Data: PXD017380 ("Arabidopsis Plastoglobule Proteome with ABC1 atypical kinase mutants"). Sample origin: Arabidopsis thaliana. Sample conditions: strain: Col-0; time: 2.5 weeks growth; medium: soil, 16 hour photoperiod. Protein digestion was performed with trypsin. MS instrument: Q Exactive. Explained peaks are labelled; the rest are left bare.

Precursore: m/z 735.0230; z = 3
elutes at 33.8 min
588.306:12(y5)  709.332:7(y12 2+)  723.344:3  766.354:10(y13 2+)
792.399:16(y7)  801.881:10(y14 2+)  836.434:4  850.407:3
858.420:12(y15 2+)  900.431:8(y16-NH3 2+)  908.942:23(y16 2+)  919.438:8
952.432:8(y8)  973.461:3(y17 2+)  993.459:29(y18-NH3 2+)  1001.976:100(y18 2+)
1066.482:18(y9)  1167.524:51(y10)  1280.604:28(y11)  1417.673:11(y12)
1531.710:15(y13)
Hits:
  SLGETLANHLTNC[Carbamidomethyl]GFQSTPR | 0.99
PTMs: carbamidomethylation on C13; Elemental formula: C92H147N29O32S; Calculated mass: 2202.0488 Da; Error: -0.7 ppm; Intensity explained: 95%; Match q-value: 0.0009